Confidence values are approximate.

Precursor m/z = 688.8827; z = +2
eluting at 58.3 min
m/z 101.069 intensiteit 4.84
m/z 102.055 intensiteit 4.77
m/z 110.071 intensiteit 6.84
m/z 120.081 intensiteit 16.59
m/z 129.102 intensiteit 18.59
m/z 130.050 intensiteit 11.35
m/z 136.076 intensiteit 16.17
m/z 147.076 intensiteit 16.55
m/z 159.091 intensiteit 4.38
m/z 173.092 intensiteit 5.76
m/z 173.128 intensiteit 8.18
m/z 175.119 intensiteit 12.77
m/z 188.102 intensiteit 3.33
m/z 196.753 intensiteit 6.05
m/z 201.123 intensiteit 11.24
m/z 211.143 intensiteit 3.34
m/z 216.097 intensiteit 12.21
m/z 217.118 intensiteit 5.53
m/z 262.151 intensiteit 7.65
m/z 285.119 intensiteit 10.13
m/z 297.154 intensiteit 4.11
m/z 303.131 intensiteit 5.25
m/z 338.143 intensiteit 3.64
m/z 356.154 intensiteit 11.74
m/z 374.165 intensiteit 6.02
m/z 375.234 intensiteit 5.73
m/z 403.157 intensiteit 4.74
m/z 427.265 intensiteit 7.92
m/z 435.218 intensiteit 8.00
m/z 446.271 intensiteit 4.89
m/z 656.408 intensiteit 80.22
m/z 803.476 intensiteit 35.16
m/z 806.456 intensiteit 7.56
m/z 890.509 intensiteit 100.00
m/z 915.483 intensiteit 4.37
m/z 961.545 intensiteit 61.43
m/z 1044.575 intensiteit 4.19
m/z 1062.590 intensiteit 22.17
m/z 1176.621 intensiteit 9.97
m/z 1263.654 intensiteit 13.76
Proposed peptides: {"ISNTASFPLALSR": "confident"}
Modifications: none
Monoisotopic mass: 1375.7460 Da
Precursor error: +3.5 ppm
Source protein: Uncharacterized protein (SMACR_02324, A0A8S8ZXC0)
Location: 397-409
Protein's organism: Sordaria macrospora
Observed mass: 1375.751 Da
Residues whose order the peaks leave open: I1-S2, P8-L9
Fragment ions: 890.509 -> y8 | 656.408 -> y6 | 961.545 -> y9 | 803.476 -> y7 | 1062.590 -> y10 | 120.081 -> imm. F | 175.119 -> y1 | 216.097 -> int NT | 201.123 -> b2 | 285.119 -> int SNT-H2O | 173.128 -> a2 | 262.151 -> y2 | 374.165 -> int SNTA | 173.092 -> int TA | 375.234 -> y3 | 303.131 -> int SNT | 446.271 -> y4 | 1044.575 -> y10-H2O | 297.154 -> b3-H2O | 211.143 -> int PL | 188.102 -> int NT-CO

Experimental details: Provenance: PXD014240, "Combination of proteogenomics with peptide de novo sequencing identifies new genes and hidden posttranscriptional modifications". organism=Sordaria macrospora. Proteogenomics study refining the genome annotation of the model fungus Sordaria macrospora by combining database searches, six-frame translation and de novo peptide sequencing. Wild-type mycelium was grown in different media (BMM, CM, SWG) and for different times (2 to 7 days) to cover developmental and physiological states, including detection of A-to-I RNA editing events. The sample: strain: R19027 (wild type); genotype: wild type; genome: PRJNA391581; material: mycelium; time: 7 days; medium: BMM liquid medium; method: trypsin digestion, pH 8. Digestion: trypsin.